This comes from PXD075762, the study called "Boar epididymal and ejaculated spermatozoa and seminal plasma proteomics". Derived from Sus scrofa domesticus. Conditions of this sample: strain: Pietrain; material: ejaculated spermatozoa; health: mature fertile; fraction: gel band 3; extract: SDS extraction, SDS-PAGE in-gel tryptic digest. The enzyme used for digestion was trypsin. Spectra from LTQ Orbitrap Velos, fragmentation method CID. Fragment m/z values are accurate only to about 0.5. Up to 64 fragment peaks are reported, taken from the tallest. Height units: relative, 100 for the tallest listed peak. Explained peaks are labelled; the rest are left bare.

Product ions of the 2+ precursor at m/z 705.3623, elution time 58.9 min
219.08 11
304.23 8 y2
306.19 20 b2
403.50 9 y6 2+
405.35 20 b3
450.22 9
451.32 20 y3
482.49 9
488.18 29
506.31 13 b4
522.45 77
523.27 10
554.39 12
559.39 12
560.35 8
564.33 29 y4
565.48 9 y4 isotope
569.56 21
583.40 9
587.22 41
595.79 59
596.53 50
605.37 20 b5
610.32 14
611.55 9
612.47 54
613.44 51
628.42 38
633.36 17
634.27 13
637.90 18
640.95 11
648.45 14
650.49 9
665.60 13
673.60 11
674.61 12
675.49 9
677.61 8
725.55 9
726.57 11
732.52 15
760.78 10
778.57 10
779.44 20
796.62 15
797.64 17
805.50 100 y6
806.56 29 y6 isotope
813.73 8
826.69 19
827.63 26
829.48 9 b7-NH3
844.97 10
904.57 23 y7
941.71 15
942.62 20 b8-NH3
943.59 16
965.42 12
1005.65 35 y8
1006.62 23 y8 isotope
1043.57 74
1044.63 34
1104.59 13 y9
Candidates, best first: {"SW[Dioxidation]VTVIQLM[Oxidation]ER": "90%"}
Modified residues: dioxidation on W2 and oxidation on M9
Calculated monoisotopic mass: 1408.7021 Da
Bonds covered: 7 of 10
Neutral mass: 1408.710 Da
Residues whose order the peaks leave open: S1-W2, I6-Q7, E10-R11